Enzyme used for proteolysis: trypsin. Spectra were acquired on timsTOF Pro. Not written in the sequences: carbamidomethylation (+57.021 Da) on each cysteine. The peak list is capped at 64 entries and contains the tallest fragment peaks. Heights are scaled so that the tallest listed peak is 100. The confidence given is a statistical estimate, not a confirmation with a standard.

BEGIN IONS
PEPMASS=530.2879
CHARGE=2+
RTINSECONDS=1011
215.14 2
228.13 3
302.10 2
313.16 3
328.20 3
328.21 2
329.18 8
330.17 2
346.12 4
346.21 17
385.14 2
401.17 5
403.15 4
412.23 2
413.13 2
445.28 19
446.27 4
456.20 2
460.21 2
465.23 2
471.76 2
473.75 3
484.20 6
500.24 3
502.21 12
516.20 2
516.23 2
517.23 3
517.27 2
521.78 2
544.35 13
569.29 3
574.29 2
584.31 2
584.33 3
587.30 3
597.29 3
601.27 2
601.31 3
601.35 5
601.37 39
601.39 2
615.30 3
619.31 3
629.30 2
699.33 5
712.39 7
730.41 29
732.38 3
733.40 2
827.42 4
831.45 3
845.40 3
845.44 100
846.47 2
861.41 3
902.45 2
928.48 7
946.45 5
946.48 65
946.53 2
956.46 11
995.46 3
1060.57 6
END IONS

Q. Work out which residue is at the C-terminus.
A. Lysine [K].

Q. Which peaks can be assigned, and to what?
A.
mz,ion
346.21,y_3
445.28,y_4
544.35,y_5
601.37,y_6
730.41,y_7
845.44,y_8
946.48,y_9
473.75,y_9++
215.14,b_2
330.17,b_3
516.23,b_5
615.30,b_6
328.20,y_3-H2O
329.18,y_3-NH3
584.33,y_6-NH3
712.39,y_7-H2O
827.42,y_8-H2O
928.48,y_9-H2O
465.23,y_9-NH3++
597.29,b_6-H2O
587.30,a_6
521.78,precursor-NH3++
228.13,int. VQ
302.10,int. DEG
346.12,int. TDE
401.17,int. DEGV
403.15,int. TDEG

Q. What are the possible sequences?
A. ITDEGVVQAK
Confidence: 0.99

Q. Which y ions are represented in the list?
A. y3, y4, y5, y6, y7, y8 and y9.

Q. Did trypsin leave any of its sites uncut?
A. Missed sites: 0.

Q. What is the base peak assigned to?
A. For m/z 845.44, the assignment is y_8: the last 8 residues (DEGVVQAK), charge 1+.